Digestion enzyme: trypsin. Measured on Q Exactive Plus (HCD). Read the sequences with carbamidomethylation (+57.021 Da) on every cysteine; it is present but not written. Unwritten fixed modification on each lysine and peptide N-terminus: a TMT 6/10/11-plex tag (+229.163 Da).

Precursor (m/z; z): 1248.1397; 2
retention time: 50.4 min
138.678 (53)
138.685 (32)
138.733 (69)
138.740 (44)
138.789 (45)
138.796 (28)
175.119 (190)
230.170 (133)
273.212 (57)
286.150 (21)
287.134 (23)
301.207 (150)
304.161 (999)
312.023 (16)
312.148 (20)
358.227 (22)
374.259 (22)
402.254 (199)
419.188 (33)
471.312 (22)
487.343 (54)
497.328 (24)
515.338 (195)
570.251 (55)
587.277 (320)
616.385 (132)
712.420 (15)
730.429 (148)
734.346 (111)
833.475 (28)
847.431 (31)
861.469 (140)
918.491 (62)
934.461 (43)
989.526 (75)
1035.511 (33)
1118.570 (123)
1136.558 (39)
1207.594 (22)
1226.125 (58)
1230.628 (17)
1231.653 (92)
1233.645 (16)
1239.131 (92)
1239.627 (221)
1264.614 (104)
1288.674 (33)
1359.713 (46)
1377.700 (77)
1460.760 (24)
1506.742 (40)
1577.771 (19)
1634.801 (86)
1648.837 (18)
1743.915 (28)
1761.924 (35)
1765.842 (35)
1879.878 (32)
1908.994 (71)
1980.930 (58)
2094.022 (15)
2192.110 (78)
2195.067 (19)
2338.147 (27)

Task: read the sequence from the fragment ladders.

The neutral mass is 2494.265 Da for the 2+ precursor at m/z 1248.1397.

We read the y series from the C-terminus, starting from water plus a proton (19.018):
y1 175.119: +156.101 = R
y2 304.161: +129.042 = E
y3 419.188: +115.027 = D
y5 587.277: +168.089 = a gap consistent with A + P
y6 734.346: +147.069 = F
y7 847.431: +113.085 = L/I
y8 934.461: +87.030 = S
y9 1035.511: +101.050 = T
y10 1136.558: +101.047 = T
y11 1207.594: +71.036 = A
y12 1264.614: +57.020 = G
y13 1377.700: +113.086 = L/I
y14 1506.742: +129.042 = E
y15 1577.771: +71.029 = A
y16 1634.801: +57.030 = G
y17 1765.842: +131.041 = M
y18 1879.878: +114.036 = N
y19 1980.930: +101.052 = T
y20 2094.022: +113.092 = L/I
y21 2195.067: +101.045 = T
From the last y ion to the intact peptide (MH+): 300.21 = A with the terminal +229.16

b ladder, read from the N-terminal end, beginning with a proton (1.007):
b1 301.207: +300.200 = A with the terminal +229.16
b2 402.254: +101.047 = T
b3 515.338: +113.084 = L/I
b4 616.385: +101.047 = T
b5 730.429: +114.044 = N
b6 861.469: +131.040 = M
b7 918.491: +57.022 = G
b8 989.526: +71.035 = A
b9 1118.570: +129.044 = E
b10 1231.653: +113.083 = L/I
b11 1288.674: +57.021 = G
b12 1359.713: +71.039 = A
b13 1460.760: +101.047 = T
b15 1648.837: +188.077 = a gap consistent with G + M, or S + T
b16 1761.924: +113.087 = L/I
b17 1908.994: +147.070 = F
b? 2192.110: +283.116 = a gap consistent with P + W
Subtract the last b ion from the whole peptide (MH+, less water): 285.15 = a gap consistent with E + R, or V + W

Putting the steps together: ATLTNMGAELGATTSLF[168.089]DER. This is not a full sequence. Leu and Ile weigh the same, so both are written L.

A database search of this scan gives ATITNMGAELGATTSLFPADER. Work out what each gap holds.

Gap 168.089 -> PA (168.090)
Its calculated mass is 2494.258 Da, and the precursor gives 2494.265.

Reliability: confident, 99%
Labelled peaks:
175.119	y1
230.170	cleaved tag
273.212	a1
286.150	y2-H2O
287.134	y2-NH3
301.207	b1
304.161	y2
374.259	a2
402.254	b2
419.188	y3
487.343	a3
497.328	b3-H2O
515.338	b3
570.251	y5-NH3
587.277	y5
616.385	b4
712.420	b5-H2O
730.429	b5
734.346	y6
833.475	a6
847.431	y7
861.469	b6
918.491	b7
934.461	y8
989.526	b8
1035.511	y9
1118.570	b9
1136.558	y10
1207.594	y11
1231.653	b10
1239.131	parent-H2O++
1239.627	parent-NH3++
1264.614	y12
1288.674	b11
1359.713	b12
1377.700	y13
1460.760	b13
1506.742	y14
1577.771	y15
1634.801	y16
1648.837	b15
1743.915	b16-H2O
1761.924	b16
1765.842	y17
1879.878	y18
1908.994	b17
1980.930	y19
2094.022	y20
2192.110	b20
2195.067	y21